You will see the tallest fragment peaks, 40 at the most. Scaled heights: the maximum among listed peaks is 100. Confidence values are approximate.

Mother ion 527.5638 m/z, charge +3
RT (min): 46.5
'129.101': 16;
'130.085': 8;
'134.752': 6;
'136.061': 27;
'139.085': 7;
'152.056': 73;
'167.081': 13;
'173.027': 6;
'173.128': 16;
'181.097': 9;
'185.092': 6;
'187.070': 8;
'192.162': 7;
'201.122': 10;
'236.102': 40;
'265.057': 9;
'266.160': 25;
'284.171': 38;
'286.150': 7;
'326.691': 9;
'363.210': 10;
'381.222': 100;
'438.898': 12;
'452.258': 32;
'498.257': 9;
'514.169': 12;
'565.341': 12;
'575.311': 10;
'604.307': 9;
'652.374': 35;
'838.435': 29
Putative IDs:
- S[Phospho]PS[Phospho]PTLGESLAPHK	95%
Calculated mass: 1579.6685 Da | Matched intensity: 62% | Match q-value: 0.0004 | Organism: Homo sapiens | Order not shown by the fragments: S1-P2, P4-L6, G7-E8, H13-K14
Fragment ions:
'129.101': 16 <y1-18>;
'130.085': 8 <y1-17>;
'134.752': 6 <unknown>;
'136.061': 27 <unknown>;
'139.085': 7 <unknown>;
'152.056': 73 <unknown>;
'167.081': 13 <b2-98>;
'173.027': 6 <unknown>;
'173.128': 16 <internal SL-28>;
'181.097': 9 <unknown>;
'185.092': 6 <unknown>;
'187.070': 8 <internal GE>;
'192.162': 7 <unknown>;
'201.122': 10 <internal SL>;
'236.102': 40 <unknown>;
'265.057': 9 <b2>;
'266.160': 25 <y2-18>;
'284.171': 38 <y2>;
'286.150': 7 <unknown>;
'326.691': 9 <y6^2+>;
'363.210': 10 <y3-18>;
'381.222': 100 <y3>;
'438.898': 12 <unknown>;
'452.258': 32 <y4>;
'498.257': 9 <unknown>;
'514.169': 12 <unknown>;
'565.341': 12 <y5>;
'575.311': 10 <y11^2+>;
'604.307': 9 <unknown>;
'652.374': 35 <y6>;
'838.435': 29 <y8>

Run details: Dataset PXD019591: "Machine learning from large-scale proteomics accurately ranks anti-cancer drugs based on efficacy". The sample was sourced from Homo sapiens. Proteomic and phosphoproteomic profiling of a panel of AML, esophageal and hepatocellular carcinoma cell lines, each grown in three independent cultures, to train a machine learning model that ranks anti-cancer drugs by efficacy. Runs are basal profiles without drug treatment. Sample conditions: material: cancer cell line. Peptides were generated by digestion with trypsin. The mass spectrometer was Q Exactive Plus.